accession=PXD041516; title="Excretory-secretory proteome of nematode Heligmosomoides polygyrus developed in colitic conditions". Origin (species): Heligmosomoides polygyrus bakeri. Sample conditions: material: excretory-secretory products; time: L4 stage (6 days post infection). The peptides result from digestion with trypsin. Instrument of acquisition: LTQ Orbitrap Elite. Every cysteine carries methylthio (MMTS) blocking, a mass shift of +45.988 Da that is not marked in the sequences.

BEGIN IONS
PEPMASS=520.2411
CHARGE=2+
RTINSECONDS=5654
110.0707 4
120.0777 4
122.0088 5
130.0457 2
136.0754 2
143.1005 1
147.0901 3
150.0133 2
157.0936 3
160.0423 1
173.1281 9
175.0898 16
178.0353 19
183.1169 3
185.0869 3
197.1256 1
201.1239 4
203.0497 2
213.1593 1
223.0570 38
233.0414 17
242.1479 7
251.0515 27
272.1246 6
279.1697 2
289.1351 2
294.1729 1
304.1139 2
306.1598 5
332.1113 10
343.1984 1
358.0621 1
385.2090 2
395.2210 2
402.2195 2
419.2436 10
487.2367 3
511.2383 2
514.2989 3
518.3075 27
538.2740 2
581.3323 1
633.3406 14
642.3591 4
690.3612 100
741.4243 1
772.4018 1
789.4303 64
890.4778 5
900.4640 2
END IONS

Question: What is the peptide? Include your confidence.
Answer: CTVGDVLMR
Est. probability: 0.99

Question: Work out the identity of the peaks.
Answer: 690.3612 [y6+] | 789.4303 [y7+] | 223.0570 [a2+] | 251.0515 [b2+] | 518.3075 [y4+] | 233.0414 [b2-H2O+] | 633.3406 [y5+] | 332.1113 [b3-H2O+] | 419.2436 [y3+] | 173.1281 [internal-TV-CO] | 272.1246 [internal-VGD] | 122.0088 [a1+] | 890.4778 [y8+] | 306.1598 [y2+] | 201.1239 [internal-TV] | 289.1351 [y2-NH3+] | 395.2210 [y7++] | 511.2383 [precursor-H2O++] | 385.2090 [internal-GDVL] | 402.2195 [y3-NH3+] | 213.1593 [internal-VL] | 772.4018 [y7-NH3+]

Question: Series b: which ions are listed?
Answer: b2.

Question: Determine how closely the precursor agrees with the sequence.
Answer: Against the calculated m/z of 520.2403, the error is +1.5 ppm.

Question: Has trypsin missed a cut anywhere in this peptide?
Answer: No.

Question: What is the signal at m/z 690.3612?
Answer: The m/z 690.3612 peak is y6+, meaning the last 6 residues (GDVLMR), charge 1+.